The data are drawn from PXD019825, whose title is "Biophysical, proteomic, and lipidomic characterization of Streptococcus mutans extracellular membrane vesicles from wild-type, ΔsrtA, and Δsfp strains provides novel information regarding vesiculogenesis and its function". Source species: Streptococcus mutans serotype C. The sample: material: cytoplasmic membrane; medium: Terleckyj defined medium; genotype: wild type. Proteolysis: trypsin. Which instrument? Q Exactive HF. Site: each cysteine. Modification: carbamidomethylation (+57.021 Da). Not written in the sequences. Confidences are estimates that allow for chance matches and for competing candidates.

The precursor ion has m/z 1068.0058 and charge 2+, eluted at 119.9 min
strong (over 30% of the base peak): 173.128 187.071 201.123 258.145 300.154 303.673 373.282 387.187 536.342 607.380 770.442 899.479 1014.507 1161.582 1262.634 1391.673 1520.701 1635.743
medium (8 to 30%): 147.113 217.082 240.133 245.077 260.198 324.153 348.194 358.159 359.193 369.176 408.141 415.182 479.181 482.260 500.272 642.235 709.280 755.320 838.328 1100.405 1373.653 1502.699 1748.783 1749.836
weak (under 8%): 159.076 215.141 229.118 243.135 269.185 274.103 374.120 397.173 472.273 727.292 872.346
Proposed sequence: SLGELDEETFDEYAYLIK (confidence 0.99)
PTMs: none | Elemental formula: C97H143N19O35 | Calculated monoisotopic mass: 2133.9994 Da | Backbone bonds with an ion: 16 of 17 | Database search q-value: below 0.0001 | Organism: Streptococcus mutans | Measured neutral mass: 2133.997 Da | Order taken from the database: S1-L2
Annotation: 147.113 is y1, 159.076 is int GE-28, 173.128 is a2, 187.071 is int GE, 201.123 is b2, 215.141 is int EL-28, 217.082 is int DE-28, 229.118 is int LD, 240.133 is b3-18, 243.135 is int EL, 245.077 is int DE, 258.145 is b3, 260.198 is y2, 300.154 is int LGE, 348.194 is int AYL, 358.159 is int ELD, 359.193 is a4, 369.176 is b4-18, 373.282 is y3, 374.120 is int DEE, 387.187 is b4, 408.141 is int DEY, 415.182 is int GELD, 472.273 is a5, 479.181 is int DEYA, 482.260 is b5-18, 500.272 is b5, 536.342 is y4, 607.380 is y5, 770.442 is y6, 899.479 is y7, 1014.507 is y8, 1161.582 is y9, 1262.634 is y10, 1373.653 is y11-18, 1391.673 is y11, 1502.699 is y12-18, 1520.701 is y12, 1635.743 is y13